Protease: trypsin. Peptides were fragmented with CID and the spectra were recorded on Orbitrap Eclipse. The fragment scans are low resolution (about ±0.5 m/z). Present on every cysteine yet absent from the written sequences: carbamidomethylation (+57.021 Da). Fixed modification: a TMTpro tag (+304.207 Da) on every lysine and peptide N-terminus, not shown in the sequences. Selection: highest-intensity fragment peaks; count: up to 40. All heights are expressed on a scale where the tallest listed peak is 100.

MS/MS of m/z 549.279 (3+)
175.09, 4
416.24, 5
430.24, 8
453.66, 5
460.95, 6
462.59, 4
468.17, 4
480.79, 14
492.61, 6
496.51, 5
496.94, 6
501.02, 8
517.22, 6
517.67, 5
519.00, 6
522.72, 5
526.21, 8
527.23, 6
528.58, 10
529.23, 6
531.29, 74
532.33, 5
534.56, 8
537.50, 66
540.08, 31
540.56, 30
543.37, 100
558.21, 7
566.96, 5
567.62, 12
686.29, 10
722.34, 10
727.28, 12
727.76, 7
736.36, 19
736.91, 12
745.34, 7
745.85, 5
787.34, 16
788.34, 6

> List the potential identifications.
TSQTHTTGHTDR, 99%

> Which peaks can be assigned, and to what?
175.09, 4 y1
416.24, 5 n/a
430.24, 8 b5++
453.66, 5 n/a
460.95, 6 n/a
462.59, 4 n/a
468.17, 4 n/a
480.79, 14 b6++
492.61, 6 n/a
496.51, 5 n/a
496.94, 6 n/a
501.02, 8 n/a
517.22, 6 n/a
517.67, 5 n/a
519.00, 6 n/a
522.72, 5 n/a
526.21, 8 n/a
527.23, 6 n/a
528.58, 10 n/a
529.23, 6 n/a
531.29, 74 b7++
532.33, 5 n/a
534.56, 8 n/a
537.50, 66 n/a
540.08, 31 n/a
540.56, 30 n/a
543.37, 100 precursor-H2O+++
558.21, 7 n/a
566.96, 5 n/a
567.62, 12 n/a
686.29, 10 y6
722.34, 10 b4
727.28, 12 b11-H2O++
727.76, 7 n/a
736.36, 19 b11++
736.91, 12 n/a
745.34, 7 n/a
745.85, 5 n/a
787.34, 16 y7
788.34, 6 y7 iso1

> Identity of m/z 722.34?
The m/z 722.34 peak is b4, meaning the first 4 residues (TSQT), charge 1+.

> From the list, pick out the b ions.
b4, b5, b6, b7 and b11.

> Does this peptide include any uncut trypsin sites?
None were missed.